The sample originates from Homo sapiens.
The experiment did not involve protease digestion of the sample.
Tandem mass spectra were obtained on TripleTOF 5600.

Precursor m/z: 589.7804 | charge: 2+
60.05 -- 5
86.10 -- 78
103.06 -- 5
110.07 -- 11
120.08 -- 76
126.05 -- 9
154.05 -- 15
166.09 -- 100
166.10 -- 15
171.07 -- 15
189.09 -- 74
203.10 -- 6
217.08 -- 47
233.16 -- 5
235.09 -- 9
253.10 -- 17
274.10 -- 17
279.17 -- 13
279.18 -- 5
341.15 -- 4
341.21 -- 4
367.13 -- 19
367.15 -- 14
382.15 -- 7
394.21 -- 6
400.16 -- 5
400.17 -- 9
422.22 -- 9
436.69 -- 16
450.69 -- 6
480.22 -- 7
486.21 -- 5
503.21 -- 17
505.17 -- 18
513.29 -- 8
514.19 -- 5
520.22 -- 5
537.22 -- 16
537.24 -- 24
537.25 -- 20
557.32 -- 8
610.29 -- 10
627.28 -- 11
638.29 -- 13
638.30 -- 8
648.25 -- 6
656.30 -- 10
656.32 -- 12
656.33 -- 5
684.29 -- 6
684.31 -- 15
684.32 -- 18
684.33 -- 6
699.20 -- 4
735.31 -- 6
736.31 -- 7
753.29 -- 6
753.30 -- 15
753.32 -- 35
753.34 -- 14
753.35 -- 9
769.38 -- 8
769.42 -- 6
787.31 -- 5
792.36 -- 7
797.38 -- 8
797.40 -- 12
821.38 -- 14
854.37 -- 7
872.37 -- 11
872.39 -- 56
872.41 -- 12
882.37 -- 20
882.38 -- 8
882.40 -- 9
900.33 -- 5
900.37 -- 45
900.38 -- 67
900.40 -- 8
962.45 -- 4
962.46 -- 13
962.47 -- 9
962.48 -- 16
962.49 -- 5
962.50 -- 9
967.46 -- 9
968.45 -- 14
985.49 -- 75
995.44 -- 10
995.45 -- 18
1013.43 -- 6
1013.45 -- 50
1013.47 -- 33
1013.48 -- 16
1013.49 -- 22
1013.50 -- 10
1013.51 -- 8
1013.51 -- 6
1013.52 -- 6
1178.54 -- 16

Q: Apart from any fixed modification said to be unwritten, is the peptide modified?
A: No, nothing to report.

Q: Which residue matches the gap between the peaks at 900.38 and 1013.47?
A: Observed 113.09, residue mass 113.08, matched to leucine or isoleucine (L/I).

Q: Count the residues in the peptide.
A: 10 residues.

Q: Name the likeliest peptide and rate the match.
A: SEGLNHDFLF
Confidence in the match: confident

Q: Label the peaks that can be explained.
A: L/I immonium 86.10 | H immonium 110.07 | F immonium 120.08 | y1 166.09 | a2 189.09 | b2 217.08 | b3 274.10 | y2 279.17 | internal NHD 367.13 | internal LNHD 480.22 | y9-18(2+) 537.25 | b6 638.29 | b7-18 735.31 | b7 753.32 | y6 792.36 | a8 872.39 | b8-18 882.38 | b8 900.38 | y8 962.47 | b9-18 995.45 | b9 1013.47

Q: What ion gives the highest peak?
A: At m/z 166.09: y1, corresponding to the last residue (F), charge 1+.

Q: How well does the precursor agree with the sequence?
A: Taking 589.7775 as the calculated m/z, the error equals +5.0 ppm.